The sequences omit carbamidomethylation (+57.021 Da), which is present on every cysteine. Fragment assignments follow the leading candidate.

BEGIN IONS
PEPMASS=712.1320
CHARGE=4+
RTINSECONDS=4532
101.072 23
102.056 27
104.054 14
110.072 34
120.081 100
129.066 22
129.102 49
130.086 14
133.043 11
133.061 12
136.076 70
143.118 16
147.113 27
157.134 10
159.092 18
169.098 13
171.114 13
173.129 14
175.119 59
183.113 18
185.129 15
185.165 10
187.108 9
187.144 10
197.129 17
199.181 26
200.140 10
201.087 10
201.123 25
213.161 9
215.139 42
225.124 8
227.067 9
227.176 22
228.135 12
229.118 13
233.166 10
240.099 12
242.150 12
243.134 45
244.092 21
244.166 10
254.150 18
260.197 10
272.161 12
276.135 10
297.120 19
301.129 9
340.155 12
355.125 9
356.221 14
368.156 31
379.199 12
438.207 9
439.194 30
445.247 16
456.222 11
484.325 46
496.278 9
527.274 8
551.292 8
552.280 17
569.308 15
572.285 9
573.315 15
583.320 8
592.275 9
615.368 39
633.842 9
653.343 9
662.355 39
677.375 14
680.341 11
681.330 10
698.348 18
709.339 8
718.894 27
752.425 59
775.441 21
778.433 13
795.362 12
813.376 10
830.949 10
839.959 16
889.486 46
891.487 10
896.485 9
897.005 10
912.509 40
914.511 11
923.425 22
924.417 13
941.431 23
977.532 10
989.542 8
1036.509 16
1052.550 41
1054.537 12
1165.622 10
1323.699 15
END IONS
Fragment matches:
| m/z | ion |
|---|---|
| 175.119 | y1 |
| 484.325 | y4 |
| 615.368 | y5 |
| 752.425 | y6 |
| 889.486 | y7 |
| 445.247 | y7 2+ |
| 1052.550 | y8 |
| 1165.622 | y9 |
| 583.320 | y9 2+ |
| 633.842 | y10 2+ |
| 1323.699 | y11 |
| 662.355 | y11 2+ |
| 718.894 | y12 2+ |
| 775.441 | y13 2+ |
| 839.959 | y14 2+ |
| 456.222 | b5 |
| 569.308 | b6 |
| 698.348 | b7 |
| 813.376 | b8 |
| 941.431 | b9 |
| 653.343 | y11-H2O 2+ |
| 830.949 | y14-H2O 2+ |
| 240.099 | b2-NH3 |
| 297.120 | b3-NH3 |
| 368.156 | b4-NH3 |
| 438.207 | b5-H2O |
| 439.194 | b5-NH3 |
| 551.292 | b6-H2O |
| 552.280 | b6-NH3 |
| 680.341 | b7-H2O |
| 795.362 | b8-H2O |
| 923.425 | b9-H2O |
| 924.417 | b9-NH3 |
| 1036.509 | b10-H2O |
| 101.072 | a1 |
| 129.066 | GA internal |
| 143.118 | LG-CO internal |
| 157.134 | AL-CO internal |
| 171.114 | LG internal |
| 185.129 | AL internal |
| 185.165 | VL-CO internal |
| 187.144 | TI-CO internal |
| 197.129 | PV internal |
| 199.181 | LL-CO internal |
| 213.161 | VL internal |
| 215.139 | TI internal |
| 225.124 | LE-H2O internal |
| 227.176 | LL internal |
| 242.150 | QL internal |
| 243.134 | LE internal |
| 244.092 | DQ internal |
| 254.150 | LGT-H2O internal |
| 272.161 | LGT internal |
| 301.129 | YH internal |
| 356.221 | LLE internal |
| 102.056 | imm. E |
| 104.054 | imm. M |
| 110.072 | imm. H |
| 136.076 | imm. Y |
Matches:
- QQGAALEDQLLEILGTIYHHMPVLR (99%)
Matched intensity: 66%
Bond coverage: 17 of 24
Taxon: Homo sapiens
Measured neutral mass: 2844.499 Da
Order not fixed by the main ion series: Q1-A5, P22-L24

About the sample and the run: The sample originates from Homo sapiens. Sample conditions: material: ejaculated spermatozoa. The proteins underwent trypsin digestion. How were the ions fragmented? By HCD.